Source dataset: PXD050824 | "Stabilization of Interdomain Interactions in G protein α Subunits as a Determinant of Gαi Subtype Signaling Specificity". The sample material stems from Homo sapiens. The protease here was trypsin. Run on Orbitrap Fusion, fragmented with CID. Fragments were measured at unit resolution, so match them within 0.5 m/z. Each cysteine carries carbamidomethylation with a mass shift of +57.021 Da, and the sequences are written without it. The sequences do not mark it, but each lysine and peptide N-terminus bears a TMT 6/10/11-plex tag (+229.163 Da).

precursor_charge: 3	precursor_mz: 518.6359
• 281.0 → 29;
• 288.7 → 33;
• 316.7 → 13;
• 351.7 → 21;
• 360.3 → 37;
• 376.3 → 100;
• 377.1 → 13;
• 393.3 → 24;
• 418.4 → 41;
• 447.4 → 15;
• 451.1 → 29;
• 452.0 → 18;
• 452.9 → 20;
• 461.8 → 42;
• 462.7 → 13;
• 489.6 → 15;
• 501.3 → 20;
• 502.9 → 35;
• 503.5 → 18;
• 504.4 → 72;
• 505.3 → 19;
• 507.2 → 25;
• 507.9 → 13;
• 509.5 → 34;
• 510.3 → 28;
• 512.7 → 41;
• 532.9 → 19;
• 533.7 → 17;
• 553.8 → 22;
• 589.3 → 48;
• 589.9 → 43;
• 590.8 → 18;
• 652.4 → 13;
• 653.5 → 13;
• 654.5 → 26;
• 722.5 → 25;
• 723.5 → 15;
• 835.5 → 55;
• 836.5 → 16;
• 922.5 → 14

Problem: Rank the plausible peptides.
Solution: LESYISQQK, probability 0.99

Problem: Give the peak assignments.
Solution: 316.7 -> y3^2, 360.3 -> y4^2, 376.3 -> y1, 377.1 -> y1 iso1, 418.4 -> b5^2, 452.9 -> b6-H2O^2, 461.8 -> b6^2, 504.4 -> y2, 505.3 -> y2 iso1, 512.7 -> parent-H2O^3, 532.9 -> y7-H2O^2, 589.9 -> b8^2, 722.5 -> b4, 723.5 -> b4 iso1, 835.5 -> b5, 836.5 -> b5 iso1, 922.5 -> b6